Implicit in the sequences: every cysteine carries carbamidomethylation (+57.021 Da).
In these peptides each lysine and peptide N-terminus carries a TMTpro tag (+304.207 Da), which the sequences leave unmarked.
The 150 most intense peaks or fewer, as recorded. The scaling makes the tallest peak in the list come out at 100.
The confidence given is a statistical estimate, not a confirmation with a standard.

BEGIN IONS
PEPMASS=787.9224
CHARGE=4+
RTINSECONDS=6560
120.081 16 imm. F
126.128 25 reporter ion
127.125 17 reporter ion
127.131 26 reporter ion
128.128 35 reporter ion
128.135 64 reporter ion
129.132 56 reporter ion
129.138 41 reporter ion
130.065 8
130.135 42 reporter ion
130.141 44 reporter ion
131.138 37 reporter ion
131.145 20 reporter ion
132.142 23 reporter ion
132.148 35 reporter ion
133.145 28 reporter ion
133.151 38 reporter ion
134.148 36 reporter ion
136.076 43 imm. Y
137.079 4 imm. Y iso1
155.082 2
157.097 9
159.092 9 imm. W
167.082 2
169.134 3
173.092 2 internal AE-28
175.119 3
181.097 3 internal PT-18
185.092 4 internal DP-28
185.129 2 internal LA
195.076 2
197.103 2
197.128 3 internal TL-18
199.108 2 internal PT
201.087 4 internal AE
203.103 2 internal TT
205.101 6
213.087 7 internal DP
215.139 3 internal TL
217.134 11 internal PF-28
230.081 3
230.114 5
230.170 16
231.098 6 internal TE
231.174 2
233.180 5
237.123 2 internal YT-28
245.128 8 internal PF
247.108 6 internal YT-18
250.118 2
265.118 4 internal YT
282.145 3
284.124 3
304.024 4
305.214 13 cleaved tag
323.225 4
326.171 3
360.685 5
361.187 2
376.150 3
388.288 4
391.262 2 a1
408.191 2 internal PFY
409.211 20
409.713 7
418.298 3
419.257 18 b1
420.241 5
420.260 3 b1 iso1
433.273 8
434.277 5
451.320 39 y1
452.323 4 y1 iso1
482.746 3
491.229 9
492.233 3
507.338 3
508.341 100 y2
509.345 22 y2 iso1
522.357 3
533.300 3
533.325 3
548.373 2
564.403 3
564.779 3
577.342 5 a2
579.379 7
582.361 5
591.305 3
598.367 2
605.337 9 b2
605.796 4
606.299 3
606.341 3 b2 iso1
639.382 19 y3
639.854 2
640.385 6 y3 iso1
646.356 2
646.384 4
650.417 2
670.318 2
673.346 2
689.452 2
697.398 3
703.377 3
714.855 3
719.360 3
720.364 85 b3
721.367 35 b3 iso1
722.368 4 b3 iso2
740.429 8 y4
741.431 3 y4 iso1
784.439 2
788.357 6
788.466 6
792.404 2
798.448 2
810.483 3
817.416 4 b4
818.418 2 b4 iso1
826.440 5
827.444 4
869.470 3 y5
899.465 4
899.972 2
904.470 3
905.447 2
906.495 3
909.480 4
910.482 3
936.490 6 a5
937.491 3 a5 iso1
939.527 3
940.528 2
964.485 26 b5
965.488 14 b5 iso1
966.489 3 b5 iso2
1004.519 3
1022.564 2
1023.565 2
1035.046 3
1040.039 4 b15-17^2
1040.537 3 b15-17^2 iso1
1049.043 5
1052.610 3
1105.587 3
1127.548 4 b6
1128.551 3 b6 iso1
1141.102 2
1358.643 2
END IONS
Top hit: NWDPFYTEILGRPTTLAETMGK (99%)
Modified residues: only the fixed ones
Formula: C131[13C]14H224N30[15N]4O41S
Calculated mass: 3147.6560 Da
Cleavages seen: 11 of 21
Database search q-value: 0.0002
Stretches of unproven order: T7-A17

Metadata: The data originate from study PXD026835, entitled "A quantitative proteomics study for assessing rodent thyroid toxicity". Organism of origin: Rattus norvegicus. Sample details: strain: Wistar (RjHan:WI), male; material: liver; fraction: 1. The digest was prepared with trypsin. Instrument used: Q Exactive HF. Fragmentation used: HCD.